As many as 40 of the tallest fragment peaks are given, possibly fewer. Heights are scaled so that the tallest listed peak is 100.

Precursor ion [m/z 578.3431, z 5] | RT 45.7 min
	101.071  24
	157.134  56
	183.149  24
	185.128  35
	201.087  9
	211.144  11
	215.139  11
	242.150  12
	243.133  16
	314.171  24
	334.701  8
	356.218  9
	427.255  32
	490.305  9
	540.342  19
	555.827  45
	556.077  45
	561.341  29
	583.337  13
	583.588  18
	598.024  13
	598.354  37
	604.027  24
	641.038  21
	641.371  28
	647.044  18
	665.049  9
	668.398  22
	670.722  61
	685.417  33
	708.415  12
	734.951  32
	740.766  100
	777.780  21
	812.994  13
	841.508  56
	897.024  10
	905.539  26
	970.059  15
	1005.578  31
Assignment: ALELLQPLAEQGGVVGKEAKELIGRLR - 99%
Mods: none; Calculated mass: 2886.6655 Da; From protein: LysM domain-containing protein (Amuc_0977, B2UQS4); Protein positions: 42-68; Taxon: Akkermansia muciniphila
Labelled peaks:
	101.071  24 "immonium Q"
	157.134  56 "a2"
	183.149  24 "int(PL-28)"
	185.128  35 "b2"
	201.087  9 "int(AE)"
	211.144  11 "int(PL)"
	215.139  11 "int(LE-28)"
	242.150  12 "int(LQ)"
	243.133  16 "int(LE)"
	314.171  24 "b3"
	334.701  8 "n/a"
	356.218  9 "int(LEL)"
	427.255  32 "b4"
	490.305  9 "y13^3+"
	540.342  19 "b5"
	555.827  45 "n/a"
	556.077  45 "n/a"
	561.341  29 "y16^3+"
	583.337  13 "n/a"
	583.588  18 "n/a"
	598.024  13 "n/a"
	598.354  37 "n/a"
	604.027  24 "y17^3+"
	641.038  21 "n/a"
	641.371  28 "n/a"
	647.044  18 "y18^3+"
	665.049  9 "n/a"
	668.398  22 "b6"
	670.722  61 "y19^3+"
	685.417  33 "y12^2+"
	708.415  12 "y20^3+"
	734.951  32 "y13^2+"
	740.766  100 "y21^3+"
	777.780  21 "n/a"
	812.994  13 "y15^2+"
	841.508  56 "y16^2+"
	897.024  10 "y17-17^2+"
	905.539  26 "y17^2+"
	970.059  15 "y18^2+"
	1005.578  31 "y19^2+"

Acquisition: Origin (species): Akkermansia muciniphila ATCC BAA-835. Conditions of this sample: strain: MucT (ATCC BAA-835); material: cells; medium: basal medium; treatment: vehicle control; time: 12 h. Digestion protease: trypsin. The instrument in this experiment was Orbitrap Exploris 480; ions were fragmented by HCD.